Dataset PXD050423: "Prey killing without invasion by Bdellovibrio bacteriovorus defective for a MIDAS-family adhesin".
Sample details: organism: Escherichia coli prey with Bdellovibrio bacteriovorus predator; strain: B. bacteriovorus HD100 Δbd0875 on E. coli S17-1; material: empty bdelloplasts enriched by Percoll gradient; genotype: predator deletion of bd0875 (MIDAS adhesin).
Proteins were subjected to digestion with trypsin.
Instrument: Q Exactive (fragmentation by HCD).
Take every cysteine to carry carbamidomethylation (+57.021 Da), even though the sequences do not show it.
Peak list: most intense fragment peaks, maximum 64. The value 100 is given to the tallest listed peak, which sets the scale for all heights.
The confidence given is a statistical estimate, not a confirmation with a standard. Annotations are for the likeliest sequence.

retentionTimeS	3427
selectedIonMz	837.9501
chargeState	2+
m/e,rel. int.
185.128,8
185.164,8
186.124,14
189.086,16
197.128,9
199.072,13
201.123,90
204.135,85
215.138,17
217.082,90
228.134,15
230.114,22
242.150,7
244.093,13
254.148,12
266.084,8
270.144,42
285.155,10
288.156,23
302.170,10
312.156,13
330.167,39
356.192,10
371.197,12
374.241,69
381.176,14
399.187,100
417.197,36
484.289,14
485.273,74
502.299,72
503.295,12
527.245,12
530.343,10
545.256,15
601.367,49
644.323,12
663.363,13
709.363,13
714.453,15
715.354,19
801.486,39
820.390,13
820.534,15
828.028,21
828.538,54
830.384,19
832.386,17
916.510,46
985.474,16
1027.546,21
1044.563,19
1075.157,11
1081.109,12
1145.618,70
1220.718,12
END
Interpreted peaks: 204.14 -> y2 +GK; 374.24 -> y4 +GL; 502.30 -> y5 +Q; 601.37 -> y6 +V; 714.45 -> y7 +L; 801.49 -> y8 +S; 916.51 -> y9 +D; 1044.56 -> y10 +Q; 1145.62 -> y11 +T; 201.12 -> b2 +SI; 288.16 -> b3 +S; 417.20 -> b4 +E; 186.12 -> y2-H2O; 485.27 -> y5-NH3; 1027.55 -> y10-NH3; 270.14 -> b3-H2O; 399.19 -> b4-H2O; 189.09 -> int(SE-CO); 197.13 -> int(IT-H2O); 199.07 -> int(SE-H2O); 215.14 -> int(IT); 217.08 -> int(SE); 228.13 -> int(VQ); 230.11 -> int(TQ); 244.09 -> int(QD); 285.16 -> int(VQG); 312.16 -> int(ISE-H2O); 330.17 -> int(ISE); 356.19 -> int(QGLG)
Call: SISEITQDSLVQGLGK [firm]
Monoisotopic mass: 1673.8836 Da | Mass error: +1.2 ppm | Matched intensity: 74% | Bonds covered: 12 of 15 | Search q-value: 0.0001 | Neutral mass: 1673.886 Da